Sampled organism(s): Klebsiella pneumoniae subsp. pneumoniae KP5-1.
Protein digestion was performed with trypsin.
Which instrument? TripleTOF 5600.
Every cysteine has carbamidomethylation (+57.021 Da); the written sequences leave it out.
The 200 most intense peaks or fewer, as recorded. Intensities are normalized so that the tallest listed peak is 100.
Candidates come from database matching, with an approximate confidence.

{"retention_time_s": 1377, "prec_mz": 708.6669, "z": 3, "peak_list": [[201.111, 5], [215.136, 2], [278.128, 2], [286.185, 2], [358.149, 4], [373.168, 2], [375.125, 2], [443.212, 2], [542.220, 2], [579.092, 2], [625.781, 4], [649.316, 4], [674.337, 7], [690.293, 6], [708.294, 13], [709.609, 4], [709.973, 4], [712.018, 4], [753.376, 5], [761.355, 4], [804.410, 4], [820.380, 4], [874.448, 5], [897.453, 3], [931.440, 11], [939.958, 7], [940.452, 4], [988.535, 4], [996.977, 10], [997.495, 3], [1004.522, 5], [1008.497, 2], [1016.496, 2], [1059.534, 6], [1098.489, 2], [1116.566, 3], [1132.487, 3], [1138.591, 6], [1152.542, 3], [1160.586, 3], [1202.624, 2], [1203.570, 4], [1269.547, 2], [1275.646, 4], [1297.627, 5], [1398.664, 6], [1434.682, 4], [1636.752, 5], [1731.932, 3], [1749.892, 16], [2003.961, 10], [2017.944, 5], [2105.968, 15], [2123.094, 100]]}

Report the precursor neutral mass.
Using (m/z − 1.00728) × 3, the mass is 2122.979 Da.

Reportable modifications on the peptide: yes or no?
No.

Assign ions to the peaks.
mz,ion
674.34,y5
874.45,y7
1059.53,y9
1160.59,y10
1297.63,y11
649.32,y11++
1434.68,y12
753.38,y13++
1636.75,y14
1749.89,y15
939.96,y16++
996.98,y17++
375.13,b3
690.29,b6
625.78,b11++
931.44,y16-NH3++
940.45,y16++ isotope
997.50,y17++ isotope

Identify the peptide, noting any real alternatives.
MNELMAHHTGQSLEQIER
Certainty: confident

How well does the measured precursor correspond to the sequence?
The theoretical m/z is 708.6702, which gives an error of -4.7 ppm.